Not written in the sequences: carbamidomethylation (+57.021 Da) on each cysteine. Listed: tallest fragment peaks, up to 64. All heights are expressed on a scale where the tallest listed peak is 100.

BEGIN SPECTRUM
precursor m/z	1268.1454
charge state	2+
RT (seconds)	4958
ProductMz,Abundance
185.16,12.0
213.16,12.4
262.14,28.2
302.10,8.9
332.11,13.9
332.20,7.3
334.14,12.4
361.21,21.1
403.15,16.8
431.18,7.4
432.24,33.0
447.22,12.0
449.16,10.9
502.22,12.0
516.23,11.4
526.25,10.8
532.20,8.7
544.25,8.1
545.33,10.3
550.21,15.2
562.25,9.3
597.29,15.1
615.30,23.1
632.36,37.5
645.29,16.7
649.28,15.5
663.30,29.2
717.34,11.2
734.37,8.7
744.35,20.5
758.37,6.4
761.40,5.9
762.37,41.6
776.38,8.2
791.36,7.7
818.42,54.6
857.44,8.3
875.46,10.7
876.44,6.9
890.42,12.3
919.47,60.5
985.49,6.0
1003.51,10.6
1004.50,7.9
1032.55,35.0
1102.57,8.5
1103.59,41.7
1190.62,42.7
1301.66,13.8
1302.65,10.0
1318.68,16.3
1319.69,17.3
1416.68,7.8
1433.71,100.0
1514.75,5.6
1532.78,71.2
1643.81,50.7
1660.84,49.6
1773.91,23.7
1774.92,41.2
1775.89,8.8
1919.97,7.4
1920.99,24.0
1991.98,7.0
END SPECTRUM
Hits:
- IVTDDAFLQVDQSALTGESLAVDK (99%)
Chemical formula: C110H179N27O41
Monoisotopic mass: 2534.2752 Da
Mass error: +0.4 ppm
Matched intensity: 82%
Cleavages seen: 19 of 23
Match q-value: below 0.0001
Measured neutral mass: 2534.276 Da
Residues whose order the peaks leave open: I1-V2, T3-D5, D23-K24
Fragment annotation:
a2	185.16
b2	213.16
y2	262.14
int(DDA)	302.10
int(TDD)	332.11
int(AFL)	332.20
int(DAF)	334.14
y3	361.21
int(TDDA)	403.15
int(VTDD)	431.18
y4	432.24
int(DAFL)	447.22
int(DDAF)	449.16
b5-H2O	526.25
b5	544.25
y5	545.33
b6-H2O	597.29
b6	615.30
y6	632.36
a7	734.37
b7-H2O	744.35
y15-NH3++	758.37
y7	761.40
b7	762.37
y8	818.42
b8-H2O	857.44
b8	875.46
y9	919.47
b9-H2O	985.49
b9	1003.51
y10	1032.55
b10	1102.57
y11	1103.59
y12	1190.62
y13-NH3	1301.66
y13	1318.68
y14-NH3	1416.68
y14	1433.71
y15	1532.78
y16-NH3	1643.81
y16	1660.84
y17	1773.91
y17 iso1	1774.92
y18	1920.99

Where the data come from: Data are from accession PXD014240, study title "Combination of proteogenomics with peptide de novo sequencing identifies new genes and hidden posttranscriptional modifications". Taxon: Sordaria macrospora. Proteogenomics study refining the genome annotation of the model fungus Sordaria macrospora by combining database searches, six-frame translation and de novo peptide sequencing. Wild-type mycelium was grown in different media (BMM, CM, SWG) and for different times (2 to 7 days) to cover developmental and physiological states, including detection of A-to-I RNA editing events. Experimental condition: strain: R19027 (wild type); genotype: wild type; genome: PRJNA391581; material: mycelium; time: 7 days; medium: BMM liquid medium; method: trypsin digestion, pH 8. The peptides come from proteins digested with trypsin.